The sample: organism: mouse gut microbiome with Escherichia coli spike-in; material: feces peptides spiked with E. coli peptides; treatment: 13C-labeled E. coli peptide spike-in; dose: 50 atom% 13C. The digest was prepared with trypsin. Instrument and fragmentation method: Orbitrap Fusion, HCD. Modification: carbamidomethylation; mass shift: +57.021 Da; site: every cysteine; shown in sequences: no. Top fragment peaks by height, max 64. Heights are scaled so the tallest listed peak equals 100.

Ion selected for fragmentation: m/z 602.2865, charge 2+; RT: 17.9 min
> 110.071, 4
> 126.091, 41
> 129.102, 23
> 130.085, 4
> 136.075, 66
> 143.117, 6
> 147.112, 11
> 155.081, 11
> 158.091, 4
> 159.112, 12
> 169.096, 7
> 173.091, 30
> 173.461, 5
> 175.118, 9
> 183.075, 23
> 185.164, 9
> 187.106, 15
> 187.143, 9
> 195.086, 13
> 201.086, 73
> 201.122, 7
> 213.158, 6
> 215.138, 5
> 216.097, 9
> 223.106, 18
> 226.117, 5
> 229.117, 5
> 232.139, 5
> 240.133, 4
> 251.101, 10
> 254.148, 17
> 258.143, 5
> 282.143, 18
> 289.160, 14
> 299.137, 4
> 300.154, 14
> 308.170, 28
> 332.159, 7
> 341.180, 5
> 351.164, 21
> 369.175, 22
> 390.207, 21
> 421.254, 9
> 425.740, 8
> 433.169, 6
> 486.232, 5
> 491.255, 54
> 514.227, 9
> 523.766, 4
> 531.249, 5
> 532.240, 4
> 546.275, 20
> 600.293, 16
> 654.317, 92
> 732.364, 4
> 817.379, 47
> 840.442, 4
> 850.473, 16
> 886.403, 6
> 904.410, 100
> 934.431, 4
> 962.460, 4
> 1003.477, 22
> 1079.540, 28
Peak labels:
- 175.118: y1
- 232.139: y2
- 289.160: y3
- 390.207: y4
- 491.255: y5
- 654.317: y6
- 817.379: y7
- 904.410: y8
- 1003.477: y9
- 201.086: b2
- 300.154: b3
- 158.091: y1-17
- 886.403: y8-18
- 183.075: b2-18
- 282.143: b3-18
- 369.175: b4-18
- 532.240: b5-18
- 173.091: a2
- 159.112: internal VS-28
- 169.096: internal VS-18
- 187.106: internal VS
- 216.097: internal TGG
- 223.106: internal SY-28
- 240.133: internal AVS-18
- 251.101: internal SY
- 258.143: internal AVS
- 136.075: Y immonium
Candidates:
- EAVSYYTTGGR (very strong, 99%)
Formula: C52H78N14O19
Precursor error: +1.4 ppm
Share of listed intensity explained: 64%
Cleavages seen: 9 of 10
Precursor neutral mass: 1202.558 Da
Order not shown by the fragments: E1-A2